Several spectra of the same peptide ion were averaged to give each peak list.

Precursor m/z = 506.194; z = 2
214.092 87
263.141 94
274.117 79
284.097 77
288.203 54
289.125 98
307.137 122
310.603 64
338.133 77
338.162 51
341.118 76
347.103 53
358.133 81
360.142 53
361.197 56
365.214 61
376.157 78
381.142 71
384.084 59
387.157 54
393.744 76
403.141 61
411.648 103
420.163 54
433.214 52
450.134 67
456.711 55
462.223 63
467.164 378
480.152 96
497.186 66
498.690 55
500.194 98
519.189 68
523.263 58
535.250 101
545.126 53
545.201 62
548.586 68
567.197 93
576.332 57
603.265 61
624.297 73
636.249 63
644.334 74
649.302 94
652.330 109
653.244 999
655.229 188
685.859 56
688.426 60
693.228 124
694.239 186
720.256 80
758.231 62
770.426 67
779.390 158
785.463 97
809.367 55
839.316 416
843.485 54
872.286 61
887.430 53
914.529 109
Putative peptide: GDWWC[Carbamidomethyl]C[Carbamidomethyl]K (99%)
PTMs: carbamidomethylation on C5 and carbamidomethylation on C6; Formula: C44H58N12O12S2; Explained intensity: 37%
Ions assigned: 307.137: y2 | 467.164: y3 | 653.244: y4 | 839.316: y5 | 420.163: y5++ | 545.201: b4 | 289.125: y2-H2O | 450.134: y3-NH3 | 411.648: y5-NH3++ | 341.118: b3-H2O | 497.186: p-H2O++

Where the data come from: The sample was obtained from Zea mays. The technique used to fragment the peptides was CID.